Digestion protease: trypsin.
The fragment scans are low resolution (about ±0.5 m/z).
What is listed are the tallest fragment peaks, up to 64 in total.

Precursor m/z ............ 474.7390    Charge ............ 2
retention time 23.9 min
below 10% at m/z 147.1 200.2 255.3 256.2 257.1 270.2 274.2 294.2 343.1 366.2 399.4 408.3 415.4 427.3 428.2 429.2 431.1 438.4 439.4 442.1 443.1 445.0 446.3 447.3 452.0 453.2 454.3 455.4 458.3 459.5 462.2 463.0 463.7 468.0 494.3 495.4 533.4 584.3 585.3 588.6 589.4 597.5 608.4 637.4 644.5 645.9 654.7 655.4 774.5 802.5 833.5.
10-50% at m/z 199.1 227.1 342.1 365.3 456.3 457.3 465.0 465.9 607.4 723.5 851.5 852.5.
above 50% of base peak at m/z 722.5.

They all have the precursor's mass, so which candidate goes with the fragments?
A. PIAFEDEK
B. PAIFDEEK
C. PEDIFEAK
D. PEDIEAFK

D, that is, PEDIEAFK. The number of matched b and y ions is 4 for A, 4 for B, 9 for C and 13 for D.

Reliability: confident, 99%
Annotation:
y1 147.1
y2 294.2
y3 365.3
y4 494.3
y5 607.4
y6 722.5
y7 851.5
b2 227.1
b3 342.1
b4 455.4
b5 584.3
b6 655.4
b7 802.5
y5-H2O 589.4
y7-H2O 833.5
b6-H2O 637.4
a2 199.1
a4 427.3
parent-H2O 2+ 465.9
y3 iso1 366.2
y4 iso1 495.4
b5 iso1 585.3
y5 iso1 608.4
y6 iso1 723.5
y7 iso1 852.5